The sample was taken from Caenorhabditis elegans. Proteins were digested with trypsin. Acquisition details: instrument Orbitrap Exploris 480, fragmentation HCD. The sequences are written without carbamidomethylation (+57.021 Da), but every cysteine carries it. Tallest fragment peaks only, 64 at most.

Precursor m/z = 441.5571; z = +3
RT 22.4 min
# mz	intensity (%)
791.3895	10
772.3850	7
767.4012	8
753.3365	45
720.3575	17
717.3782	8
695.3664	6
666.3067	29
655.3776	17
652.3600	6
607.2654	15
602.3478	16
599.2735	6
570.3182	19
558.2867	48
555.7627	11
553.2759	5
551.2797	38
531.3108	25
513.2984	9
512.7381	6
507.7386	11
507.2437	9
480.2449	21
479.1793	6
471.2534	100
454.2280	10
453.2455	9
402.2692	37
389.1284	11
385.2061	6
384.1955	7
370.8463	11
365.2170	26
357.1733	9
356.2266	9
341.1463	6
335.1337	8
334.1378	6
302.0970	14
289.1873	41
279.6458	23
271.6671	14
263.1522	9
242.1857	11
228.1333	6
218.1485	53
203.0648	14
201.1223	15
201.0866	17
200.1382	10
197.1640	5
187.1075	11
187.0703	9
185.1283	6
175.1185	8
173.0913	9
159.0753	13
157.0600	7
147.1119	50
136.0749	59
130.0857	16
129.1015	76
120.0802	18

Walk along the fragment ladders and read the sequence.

The uncharged mass of the precursor at m/z 441.5571 (3+) is 1321.649 Da.

Start at 19.018 (water plus a proton) and follow the y series from the C-terminus:
y1 147.1119: +128.0941 = K
y2 218.1485: +71.0366 = A
y3 365.2170: +147.0685 = F
y4 480.2449: +115.0279 = D
y5 551.2797: +71.0348 = A
y6 666.3067: +115.0270 = D
y7 753.3365: +87.0298 = S
From the last y ion to the intact peptide (MH+): 569.32 = an unassigned stretch

b series, read from the N-terminus, starting from a proton (1.007):
b2 242.1857: +241.1784 = possibly K + L/I
b3 356.2266: +114.0409 = N
b4 471.2534: +115.0268 = D
b5 570.3182: +99.0648 = V
b7 772.3850: +202.0668 = possibly A + M, or D + S

From these steps alone: [241.1784 Da]NDVSDADFAK.

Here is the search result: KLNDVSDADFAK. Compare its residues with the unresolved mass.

KL weighs 241.179, for the gap of 241.1784.
Whole peptide: calculated 1321.651 Da, measured 1321.649.

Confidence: high, 99%
Peak identities:
- 120.0802: immonium F
- 129.1015: y1-H2O
- 130.0857: y1-NH3
- 147.1119: y1
- 159.0753: int(DA-CO)
- 187.0703: int(DA)
- 187.1075: int(VS)
- 200.1382: y2-H2O
- 201.1223: y2-NH3
- 203.0648: int(SD)
- 218.1485: y2
- 228.1333: int(LN)
- 242.1857: b2
- 302.0970: int(DAD)
- 334.1378: int(ADF)
- 356.2266: b3
- 365.2170: y3
- 389.1284: int(SDAD)
- 453.2455: b4-H2O
- 454.2280: b4-NH3
- 471.2534: b4
- 480.2449: y4
- 551.2797: y5
- 570.3182: b5
- 666.3067: y6
- 753.3365: y7
- 772.3850: b7